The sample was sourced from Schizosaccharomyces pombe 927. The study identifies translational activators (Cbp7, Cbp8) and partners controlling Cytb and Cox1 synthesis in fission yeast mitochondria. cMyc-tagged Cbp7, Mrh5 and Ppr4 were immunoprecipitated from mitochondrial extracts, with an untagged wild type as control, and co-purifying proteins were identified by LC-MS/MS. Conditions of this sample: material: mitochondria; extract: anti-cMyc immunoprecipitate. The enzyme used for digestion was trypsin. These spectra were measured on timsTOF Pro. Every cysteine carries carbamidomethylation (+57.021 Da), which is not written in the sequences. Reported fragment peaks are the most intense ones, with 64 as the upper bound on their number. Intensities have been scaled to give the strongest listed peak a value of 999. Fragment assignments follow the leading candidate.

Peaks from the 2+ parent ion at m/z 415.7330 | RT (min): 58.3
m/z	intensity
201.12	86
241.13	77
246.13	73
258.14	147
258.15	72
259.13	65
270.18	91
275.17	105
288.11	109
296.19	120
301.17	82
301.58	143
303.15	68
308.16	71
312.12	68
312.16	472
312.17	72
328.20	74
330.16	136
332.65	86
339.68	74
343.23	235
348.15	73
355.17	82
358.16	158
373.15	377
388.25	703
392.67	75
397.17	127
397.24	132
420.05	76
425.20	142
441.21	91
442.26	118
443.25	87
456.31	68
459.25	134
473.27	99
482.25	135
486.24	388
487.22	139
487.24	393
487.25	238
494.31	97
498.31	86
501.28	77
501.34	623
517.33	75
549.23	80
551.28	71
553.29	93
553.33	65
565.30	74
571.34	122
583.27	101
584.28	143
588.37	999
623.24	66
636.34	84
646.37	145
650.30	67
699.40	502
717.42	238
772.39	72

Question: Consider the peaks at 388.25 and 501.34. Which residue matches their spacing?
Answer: Taking the difference yields 113.09, in agreement with leucine or isoleucine (L/I), residue mass 113.08.

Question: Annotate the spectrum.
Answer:
- y2, 275.17
- y3, 388.25
- y4, 501.34
- y5, 588.37
- y6, 717.42
- y2-NH3, 258.14
- y5-NH3, 571.34
- y6-H2O, 699.40
- b3-H2O, 312.12
- b4-H2O, 425.20
- int ESL-H2O, 312.16
- int ESL, 330.16
- int SLIQ, 442.26
- int ESLI, 443.25

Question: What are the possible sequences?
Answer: [Acetyl]-AESLIQK, confident

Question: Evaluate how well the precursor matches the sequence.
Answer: -3.7 ppm, based on a calculated m/z of 415.7345.

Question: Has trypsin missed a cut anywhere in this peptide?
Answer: None were missed.

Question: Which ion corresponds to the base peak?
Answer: That's y5 at m/z 588.37, in other words the last 5 residues (SLIQK), charge 1+.